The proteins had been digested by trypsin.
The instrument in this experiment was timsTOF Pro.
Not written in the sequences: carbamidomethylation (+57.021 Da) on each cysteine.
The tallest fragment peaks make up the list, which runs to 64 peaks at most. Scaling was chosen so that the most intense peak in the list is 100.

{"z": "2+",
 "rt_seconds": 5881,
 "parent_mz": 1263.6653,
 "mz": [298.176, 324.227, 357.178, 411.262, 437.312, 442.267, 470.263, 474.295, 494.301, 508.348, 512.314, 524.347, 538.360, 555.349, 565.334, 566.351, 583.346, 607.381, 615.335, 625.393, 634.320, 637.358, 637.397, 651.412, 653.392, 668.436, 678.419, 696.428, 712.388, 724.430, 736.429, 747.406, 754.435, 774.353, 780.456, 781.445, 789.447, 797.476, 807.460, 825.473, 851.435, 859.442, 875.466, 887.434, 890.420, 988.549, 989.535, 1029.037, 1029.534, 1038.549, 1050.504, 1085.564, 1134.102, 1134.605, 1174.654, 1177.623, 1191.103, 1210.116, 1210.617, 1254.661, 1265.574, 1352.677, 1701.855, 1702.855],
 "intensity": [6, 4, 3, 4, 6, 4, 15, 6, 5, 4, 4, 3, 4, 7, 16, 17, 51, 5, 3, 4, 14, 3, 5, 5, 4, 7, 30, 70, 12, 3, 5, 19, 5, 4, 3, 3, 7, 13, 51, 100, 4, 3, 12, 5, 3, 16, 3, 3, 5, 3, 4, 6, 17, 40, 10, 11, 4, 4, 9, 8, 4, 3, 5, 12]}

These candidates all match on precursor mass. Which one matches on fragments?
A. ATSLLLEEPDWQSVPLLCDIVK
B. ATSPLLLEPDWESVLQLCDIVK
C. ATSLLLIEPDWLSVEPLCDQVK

B, ATSPLLLEPDWESVLQLCDIVK.

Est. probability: 99%
Fragment ions:
298.176	internal SPL
324.227	internal PLL
357.178	b4
411.262	internal SPLL
437.312	internal PLLL
442.267	a5
470.263	b5
474.295	y4
555.349	a6
565.334	b6-H2O
583.346	b6
634.320	y5
668.436	a7
678.419	b7-H2O
696.428	b7
747.406	y6
797.476	a8
807.460	b8-H2O
825.473	b8
851.435	y14++
875.466	y7
988.549	y8
1029.037	y17++
1029.534	y17++ 13C
1134.102	y19++
1134.605	y19++ 13C
1174.654	y10
1177.623	y20++
1254.661	parent-H2O++
1352.677	b12
1701.855	y14